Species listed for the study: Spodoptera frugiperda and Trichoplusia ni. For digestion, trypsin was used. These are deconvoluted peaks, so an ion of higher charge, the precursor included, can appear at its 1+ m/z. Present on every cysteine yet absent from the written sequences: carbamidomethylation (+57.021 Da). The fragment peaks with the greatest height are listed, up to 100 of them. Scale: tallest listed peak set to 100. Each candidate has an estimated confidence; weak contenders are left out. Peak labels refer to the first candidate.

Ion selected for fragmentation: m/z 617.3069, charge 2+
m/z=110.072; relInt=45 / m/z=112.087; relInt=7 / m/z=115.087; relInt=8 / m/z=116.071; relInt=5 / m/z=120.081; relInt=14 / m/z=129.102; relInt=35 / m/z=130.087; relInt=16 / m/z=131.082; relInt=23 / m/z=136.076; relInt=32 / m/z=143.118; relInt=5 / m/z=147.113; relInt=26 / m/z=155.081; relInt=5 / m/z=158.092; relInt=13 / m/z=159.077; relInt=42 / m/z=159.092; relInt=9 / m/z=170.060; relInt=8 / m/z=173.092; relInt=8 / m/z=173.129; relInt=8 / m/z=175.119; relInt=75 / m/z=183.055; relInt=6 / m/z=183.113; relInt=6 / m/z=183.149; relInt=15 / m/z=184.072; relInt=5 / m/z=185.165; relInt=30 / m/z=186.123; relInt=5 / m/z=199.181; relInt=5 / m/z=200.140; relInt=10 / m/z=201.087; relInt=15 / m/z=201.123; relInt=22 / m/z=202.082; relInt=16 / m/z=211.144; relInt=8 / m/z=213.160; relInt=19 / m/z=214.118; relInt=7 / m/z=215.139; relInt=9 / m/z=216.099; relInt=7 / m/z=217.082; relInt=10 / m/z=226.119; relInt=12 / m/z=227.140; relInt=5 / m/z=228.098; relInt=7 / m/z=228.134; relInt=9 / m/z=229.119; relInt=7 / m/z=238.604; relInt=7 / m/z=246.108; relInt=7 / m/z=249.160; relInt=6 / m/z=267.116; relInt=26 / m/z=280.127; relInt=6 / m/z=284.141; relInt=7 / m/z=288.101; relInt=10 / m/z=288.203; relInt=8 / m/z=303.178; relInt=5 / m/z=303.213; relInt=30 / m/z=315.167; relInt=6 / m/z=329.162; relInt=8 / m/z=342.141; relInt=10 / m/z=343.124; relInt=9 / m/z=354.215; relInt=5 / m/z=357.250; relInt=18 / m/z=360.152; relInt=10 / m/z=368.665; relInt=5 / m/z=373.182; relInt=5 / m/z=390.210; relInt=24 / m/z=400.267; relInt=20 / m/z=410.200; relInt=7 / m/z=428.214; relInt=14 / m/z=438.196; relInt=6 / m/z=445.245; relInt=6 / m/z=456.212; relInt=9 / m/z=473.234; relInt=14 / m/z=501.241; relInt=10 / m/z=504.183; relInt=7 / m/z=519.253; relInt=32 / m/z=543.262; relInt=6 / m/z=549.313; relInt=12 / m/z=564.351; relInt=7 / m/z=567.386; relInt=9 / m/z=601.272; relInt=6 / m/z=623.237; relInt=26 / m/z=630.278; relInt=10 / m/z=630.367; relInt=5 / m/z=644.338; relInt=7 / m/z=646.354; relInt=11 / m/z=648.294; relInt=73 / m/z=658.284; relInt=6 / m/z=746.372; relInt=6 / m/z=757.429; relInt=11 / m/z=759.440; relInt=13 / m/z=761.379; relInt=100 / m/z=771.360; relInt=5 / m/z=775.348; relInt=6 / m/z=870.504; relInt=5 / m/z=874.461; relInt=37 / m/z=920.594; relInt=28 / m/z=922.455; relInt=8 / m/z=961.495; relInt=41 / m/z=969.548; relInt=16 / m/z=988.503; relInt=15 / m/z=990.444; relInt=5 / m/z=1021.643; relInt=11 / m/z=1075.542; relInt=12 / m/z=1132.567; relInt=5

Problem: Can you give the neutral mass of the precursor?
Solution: In daltons, 1232.599, from (m/z − 1.00728) × 2.

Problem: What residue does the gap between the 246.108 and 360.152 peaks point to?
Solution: The gap equals 114.044 and corresponds to asparagine (N), which has a residue mass of 114.043.

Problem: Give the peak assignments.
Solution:
* 112.087 = R-NH3 immonium
* 131.082 = a2
* 158.092 = y1-NH3
* 159.077 = b2
* 175.119 = y1
* 228.098 = b3-H2O
* 246.108 = b3
* 303.178 = y2
* 315.167 = SNL internal
* 342.141 = b4-H2O
* 343.124 = b4-NH3
* 360.152 = b4
* 373.182 = y3-NH3
* 390.210 = y3
* 456.212 = b5-NH3
* 473.234 = b5
* 501.241 = y4-H2O
* 519.253 = y4
* 630.278 = y5-H2O
* 648.294 = y5
* 761.379 = y6
* 874.461 = y7
* 988.503 = y8
* 1075.542 = y9
* 1132.567 = y10

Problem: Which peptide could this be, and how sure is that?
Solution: TGSNLLEESQR
Reliability: 0.99
Runners-up: none